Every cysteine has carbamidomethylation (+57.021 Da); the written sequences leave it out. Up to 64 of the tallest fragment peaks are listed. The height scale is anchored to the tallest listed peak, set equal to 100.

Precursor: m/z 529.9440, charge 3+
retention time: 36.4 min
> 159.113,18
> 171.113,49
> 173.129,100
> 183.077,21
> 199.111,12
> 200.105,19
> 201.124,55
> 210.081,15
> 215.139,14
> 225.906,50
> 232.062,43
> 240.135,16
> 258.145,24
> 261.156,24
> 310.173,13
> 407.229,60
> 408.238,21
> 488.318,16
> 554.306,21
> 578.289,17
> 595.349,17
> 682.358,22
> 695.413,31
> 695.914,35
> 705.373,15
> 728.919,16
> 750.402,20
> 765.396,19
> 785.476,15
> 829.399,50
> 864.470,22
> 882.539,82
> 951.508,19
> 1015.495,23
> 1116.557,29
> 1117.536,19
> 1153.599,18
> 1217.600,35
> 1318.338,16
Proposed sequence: GISITTSVM[+15.9949]QFPYK
Confidence in the match: 99%
Runners-up: none
Formula: C72H114N16O22S; Calculated mass: 1586.8014 Da; Mass error: +5.5 ppm
Fragment assignments:
> 159.113,18 "?"
> 171.113,49 "b2+"
> 173.129,100 "?"
> 183.077,21 "?"
> 199.111,12 "?"
> 200.105,19 "?"
> 201.124,55 "?"
> 210.081,15 "?"
> 215.139,14 "?"
> 225.906,50 "?"
> 232.062,43 "?"
> 240.135,16 "b3-H2O+"
> 258.145,24 "b3+"
> 261.156,24 "?"
> 310.173,13 "y2+"
> 407.229,60 "y3+"
> 408.238,21 "?"
> 488.318,16 "?"
> 554.306,21 "y4+"
> 578.289,17 "?"
> 595.349,17 "?"
> 682.358,22 "y5+"
> 695.413,31 "?"
> 695.914,35 "?"
> 705.373,15 "?"
> 728.919,16 "?"
> 750.402,20 "?"
> 765.396,19 "y6-CH4SO+"
> 785.476,15 "?"
> 829.399,50 "y6+"
> 864.470,22 "y7-CH4SO+"
> 882.539,82 "?"
> 951.508,19 "?"
> 1015.495,23 "y8+"
> 1116.557,29 "y9+"
> 1117.536,19 "?"
> 1153.599,18 "y10-CH4SO+"
> 1217.600,35 "y10+"
> 1318.338,16 "?"

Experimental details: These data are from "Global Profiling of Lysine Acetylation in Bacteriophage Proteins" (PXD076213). The study profiles lysine acetylation across the proteome of the Acinetobacter baumannii phage vB_AbaM_DLP3. It compares purified phage particles with phage-infected host cells sampled 15 minutes after infection, and tests several protein solubilisation methods (urea, RapiGest, deoxycholate) to improve coverage. Digestion was done with trypsin. Fragment spectra were generated by HCD and measured on Q Exactive HF.